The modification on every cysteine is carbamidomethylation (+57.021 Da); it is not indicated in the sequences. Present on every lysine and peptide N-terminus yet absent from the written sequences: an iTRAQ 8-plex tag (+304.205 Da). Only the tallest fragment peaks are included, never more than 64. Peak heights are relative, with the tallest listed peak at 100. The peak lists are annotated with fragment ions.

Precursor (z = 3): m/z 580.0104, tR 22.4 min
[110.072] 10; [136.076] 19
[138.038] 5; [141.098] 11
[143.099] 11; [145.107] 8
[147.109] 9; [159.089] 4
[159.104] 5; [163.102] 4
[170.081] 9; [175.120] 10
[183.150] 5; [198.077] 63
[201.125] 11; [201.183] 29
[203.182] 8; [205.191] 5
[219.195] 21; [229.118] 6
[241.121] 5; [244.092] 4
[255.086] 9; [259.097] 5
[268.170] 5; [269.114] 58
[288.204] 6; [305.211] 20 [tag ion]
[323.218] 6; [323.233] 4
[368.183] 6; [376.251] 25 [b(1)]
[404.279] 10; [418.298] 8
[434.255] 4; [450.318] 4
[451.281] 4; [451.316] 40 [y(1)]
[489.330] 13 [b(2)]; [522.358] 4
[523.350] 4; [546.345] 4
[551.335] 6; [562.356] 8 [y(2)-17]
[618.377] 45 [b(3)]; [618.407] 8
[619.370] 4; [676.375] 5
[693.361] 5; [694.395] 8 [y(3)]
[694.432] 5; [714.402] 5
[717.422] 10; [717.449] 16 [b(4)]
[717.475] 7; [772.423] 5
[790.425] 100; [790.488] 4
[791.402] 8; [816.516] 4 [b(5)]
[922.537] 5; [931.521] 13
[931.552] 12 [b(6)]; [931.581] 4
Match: AIEVVDLDQK
Confidence in the match: high, 99%
Mods: only the fixed ones; Formula: C63[13C]14H132N18[15N]2O24; Precursor error: -2.3 ppm; Bond coverage: 8 of 9; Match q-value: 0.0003; Neutral mass: 1737.009 Da

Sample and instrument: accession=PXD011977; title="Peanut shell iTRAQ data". Material from Arachis hypogaea was analysed. Experimental condition: run type: fraction series; material: shell; extract: high-pH reversed-phase peptide fraction; itraq channels: mixed treatment conditions. Proteins were digested with trypsin. Recorded on TripleTOF 5600.